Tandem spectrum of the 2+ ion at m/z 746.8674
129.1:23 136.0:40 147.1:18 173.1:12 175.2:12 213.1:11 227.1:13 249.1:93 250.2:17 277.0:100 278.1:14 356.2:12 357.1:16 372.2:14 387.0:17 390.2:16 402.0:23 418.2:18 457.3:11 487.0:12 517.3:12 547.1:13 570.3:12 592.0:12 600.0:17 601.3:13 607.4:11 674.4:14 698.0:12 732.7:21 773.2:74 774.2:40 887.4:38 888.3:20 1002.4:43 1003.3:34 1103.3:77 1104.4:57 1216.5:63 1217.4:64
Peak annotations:
imm Y 136.0
y1 175.2
a2 249.1
b2 277.0
b3-H2O 372.2
y7^2 387.0
b3 390.2
y4 418.2
y5 547.1
y7 773.2
y7 13C 774.2
y8 887.4
y8 13C 888.3
y9 1002.4
y9 13C 1003.3
y10 1103.3
y10 13C 1104.4
y11 1216.5
Candidates: {"IYLTDNPEETAAR": "99%"}
Modifications: none; Calculated mass: 1491.7205 Da; Precursor error: -0.2 ppm; Matched intensity: 67%; Bonds covered: 8 of 12; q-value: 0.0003; Measured neutral mass: 1491.720 Da

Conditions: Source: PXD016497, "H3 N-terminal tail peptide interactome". organism=Xenopus laevis. Enzyme: trypsin. MS2 spectra: HCD, acquired on Orbitrap Fusion. The fragment scans are low resolution (about ±0.5 m/z).